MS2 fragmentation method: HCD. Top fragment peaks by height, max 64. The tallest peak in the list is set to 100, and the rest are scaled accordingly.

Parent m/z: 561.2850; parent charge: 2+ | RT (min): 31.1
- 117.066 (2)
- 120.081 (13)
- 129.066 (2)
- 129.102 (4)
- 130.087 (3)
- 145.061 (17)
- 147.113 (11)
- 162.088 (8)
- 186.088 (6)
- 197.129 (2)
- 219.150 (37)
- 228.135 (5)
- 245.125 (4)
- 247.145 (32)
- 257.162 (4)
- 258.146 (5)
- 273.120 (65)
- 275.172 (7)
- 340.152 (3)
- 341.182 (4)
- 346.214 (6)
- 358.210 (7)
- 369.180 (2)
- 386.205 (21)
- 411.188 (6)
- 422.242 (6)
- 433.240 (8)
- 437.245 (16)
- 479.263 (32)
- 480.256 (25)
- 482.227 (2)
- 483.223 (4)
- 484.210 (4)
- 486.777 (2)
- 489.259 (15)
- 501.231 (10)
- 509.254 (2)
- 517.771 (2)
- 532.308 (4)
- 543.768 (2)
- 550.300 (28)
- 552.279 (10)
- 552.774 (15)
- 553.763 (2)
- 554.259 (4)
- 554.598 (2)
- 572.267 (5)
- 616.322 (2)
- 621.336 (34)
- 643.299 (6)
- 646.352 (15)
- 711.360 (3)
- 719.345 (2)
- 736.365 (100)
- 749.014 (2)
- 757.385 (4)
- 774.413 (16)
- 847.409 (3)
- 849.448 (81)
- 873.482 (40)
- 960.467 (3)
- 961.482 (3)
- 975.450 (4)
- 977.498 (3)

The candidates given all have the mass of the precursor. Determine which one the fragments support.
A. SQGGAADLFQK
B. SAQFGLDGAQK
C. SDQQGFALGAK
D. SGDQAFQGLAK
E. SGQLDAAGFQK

Answer: E
Tally of matched b and y ions: 8 for A, 7 for B, 5 for C, 6 for D and 16 for E.

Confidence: secure
Identified fragments: a2 117.066, F immonium 120.081, AG internal 129.066, y1-H2O 129.102, y1-NH3 130.087, b2 145.061, y1 147.113, GQ internal 186.088, a3 245.125, y2-H2O 257.162, y2-NH3 258.146, b3 273.120, y2 275.172, a4 358.210, b4-NH3 369.180, b4 386.205, y3 422.242, y4 479.263, y9-H2O^2 480.256, b5-H2O 483.223, b5-NH3 484.210, y9^2 489.259, b5 501.231, y10-NH3^2 509.254, y10^2 517.771, y5 550.300, precursor-H2O^2 552.279, precursor-NH3^2 552.774, b6-H2O 554.259, b6 572.267, y6 621.336, y7-NH3 719.345, y7 736.365, y8 849.448, b10 975.450